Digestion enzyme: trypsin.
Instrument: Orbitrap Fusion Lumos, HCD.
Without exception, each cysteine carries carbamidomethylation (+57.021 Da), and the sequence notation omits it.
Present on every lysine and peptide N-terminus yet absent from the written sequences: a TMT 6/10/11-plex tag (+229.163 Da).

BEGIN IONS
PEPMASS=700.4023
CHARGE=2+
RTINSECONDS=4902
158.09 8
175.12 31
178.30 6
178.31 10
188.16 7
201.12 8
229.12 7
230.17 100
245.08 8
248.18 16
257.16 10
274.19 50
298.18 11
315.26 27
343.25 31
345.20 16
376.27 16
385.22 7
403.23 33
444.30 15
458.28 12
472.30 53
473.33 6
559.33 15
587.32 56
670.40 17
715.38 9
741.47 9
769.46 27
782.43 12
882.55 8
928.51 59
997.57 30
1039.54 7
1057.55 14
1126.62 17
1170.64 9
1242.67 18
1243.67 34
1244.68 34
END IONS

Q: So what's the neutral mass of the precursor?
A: Mass (neutral) 1398.790 Da, computed as (m/z − 1.00728) × 2.

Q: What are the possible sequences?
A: LEPTVIDEVR (prob. 99%)

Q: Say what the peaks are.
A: 175.12 is y1 | 274.19 is y2 | 403.23 is y3 | 928.51 is y8 | 1057.55 is y9 | 343.25 is b1 | 472.30 is b2 | 670.40 is b4 | 769.46 is b5 | 882.55 is b6 | 997.57 is b7 | 1126.62 is b8 | 158.09 is y1-NH3 | 257.16 is y2-NH3 | 385.22 is y3-H2O | 1039.54 is y9-H2O | 315.26 is a1 | 444.30 is a2 | 741.47 is a5 | 201.12 is internal-TV | 229.12 is internal-ID | 245.08 is internal-DE | 298.18 is internal-PTV | 230.17 is whole tag

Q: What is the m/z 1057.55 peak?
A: It is y9 at m/z 1057.55: the last 9 residues (EPTVIDEVR), charge 1+.

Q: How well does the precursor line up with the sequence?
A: The computed m/z is 700.4033; the error is therefore -1.5 ppm.

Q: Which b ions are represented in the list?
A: b1, b2, b4, b5, b6, b7 and b8.